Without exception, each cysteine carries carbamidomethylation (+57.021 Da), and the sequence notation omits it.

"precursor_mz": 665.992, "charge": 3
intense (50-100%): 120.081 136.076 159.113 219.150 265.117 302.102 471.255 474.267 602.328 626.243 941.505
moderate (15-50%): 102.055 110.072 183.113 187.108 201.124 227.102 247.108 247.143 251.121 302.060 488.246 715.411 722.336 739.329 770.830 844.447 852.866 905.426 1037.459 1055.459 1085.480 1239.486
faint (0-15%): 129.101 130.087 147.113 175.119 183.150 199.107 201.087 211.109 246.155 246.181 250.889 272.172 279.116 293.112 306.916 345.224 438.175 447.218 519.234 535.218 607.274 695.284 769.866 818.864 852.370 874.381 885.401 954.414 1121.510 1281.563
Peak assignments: 175.119 y1 | 246.155 y2 | 345.224 y3 | 474.267 y4 | 602.328 y5 | 715.411 y6 | 844.447 y7 | 941.505 y8 | 471.255 y8^2 | 769.866 y13^2 | 905.426 y16^2 | 187.108 b2 | 954.414 b9 | 1055.459 b10 | 1281.563 b12 | 1037.459 b10-H2O | 519.234 b10-H2O^2 | 159.113 a2 | 102.055 E immonium | 110.072 H immonium
Proposed peptide: SVSAIHEDDTPELQEVAR (prob. 0.99)
Monoisotopic mass: 1994.9545 Da
Backbone bonds with an ion: 11 of 17
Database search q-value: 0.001
Cleavage: one end was not made by the enzyme
Residues the ladder does not order: S1-V2, S3-I5, H6-D9

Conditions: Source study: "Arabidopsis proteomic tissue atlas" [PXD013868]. Source species: Arabidopsis thaliana. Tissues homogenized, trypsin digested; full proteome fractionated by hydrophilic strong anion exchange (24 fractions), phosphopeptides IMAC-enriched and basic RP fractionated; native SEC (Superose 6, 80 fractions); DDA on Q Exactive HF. Experimental condition: strain: Columbia-0; genotype: wild type. The peptides result from digestion with trypsin. Instrument: Q Exactive HF; fragmentation: HCD.